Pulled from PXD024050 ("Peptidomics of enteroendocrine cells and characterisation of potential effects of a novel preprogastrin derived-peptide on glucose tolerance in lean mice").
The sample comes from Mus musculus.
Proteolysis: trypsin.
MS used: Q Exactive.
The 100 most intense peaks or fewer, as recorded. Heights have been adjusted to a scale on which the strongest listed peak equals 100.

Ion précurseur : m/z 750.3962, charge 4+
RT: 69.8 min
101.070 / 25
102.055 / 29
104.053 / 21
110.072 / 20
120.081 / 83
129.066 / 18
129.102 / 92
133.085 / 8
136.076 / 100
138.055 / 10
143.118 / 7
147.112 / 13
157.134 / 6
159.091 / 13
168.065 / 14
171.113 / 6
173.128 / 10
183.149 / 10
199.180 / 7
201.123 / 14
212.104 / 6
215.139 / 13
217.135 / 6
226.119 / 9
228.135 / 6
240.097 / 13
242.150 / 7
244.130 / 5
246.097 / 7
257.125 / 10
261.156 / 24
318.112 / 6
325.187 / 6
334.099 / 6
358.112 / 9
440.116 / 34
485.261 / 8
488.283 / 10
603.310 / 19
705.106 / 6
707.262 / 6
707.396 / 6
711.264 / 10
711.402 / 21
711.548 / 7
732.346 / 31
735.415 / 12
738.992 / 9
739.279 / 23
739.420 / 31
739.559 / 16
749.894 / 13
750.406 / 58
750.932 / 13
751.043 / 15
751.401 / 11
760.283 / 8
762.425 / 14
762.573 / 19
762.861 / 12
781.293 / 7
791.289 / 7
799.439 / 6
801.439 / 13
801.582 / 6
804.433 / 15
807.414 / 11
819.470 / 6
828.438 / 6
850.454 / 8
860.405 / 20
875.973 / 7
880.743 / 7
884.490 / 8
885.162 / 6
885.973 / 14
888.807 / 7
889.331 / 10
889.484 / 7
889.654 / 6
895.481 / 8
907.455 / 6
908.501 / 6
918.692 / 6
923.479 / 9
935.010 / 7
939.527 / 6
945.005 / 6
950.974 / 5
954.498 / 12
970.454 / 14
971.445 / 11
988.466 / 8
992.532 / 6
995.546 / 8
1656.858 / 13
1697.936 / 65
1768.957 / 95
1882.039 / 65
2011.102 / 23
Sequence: MEGIGLKKTPMGIILDALEQQEDNINK, 90%
Modified residues: none; Share of listed intensity explained: 37%; Cleavages seen: 12 of 26; Protein match: PRA1 family protein 3 (Arl6ip5, Q8R5J9); Location: 152-178; Organism: Mus musculus; Observed mass: 2997.556 Da; Residues whose order the peaks leave open: M1-G3, I4-I14, L15-D16, N24-I25
Fragment assignments: imm. Q (101.07) | imm. E (102.06) | imm. M (104.05) | y1-H2O (129.10) | y1 (147.11) | int(GIG) (228.14) | y2-NH3 (244.13) | y2 (261.16) | b3 (318.11) | y4 (488.28) | y5 (603.31) | y6 (732.35) | b14 2+ (735.42) | y7 (860.41) | b17-H2O 2+ (875.97) | y8-H2O (970.45) | y8-NH3 (971.45) | y8 (988.47) | b16 (1697.94) | b17 (1768.96) | b18 (1882.04) | b19 (2011.10)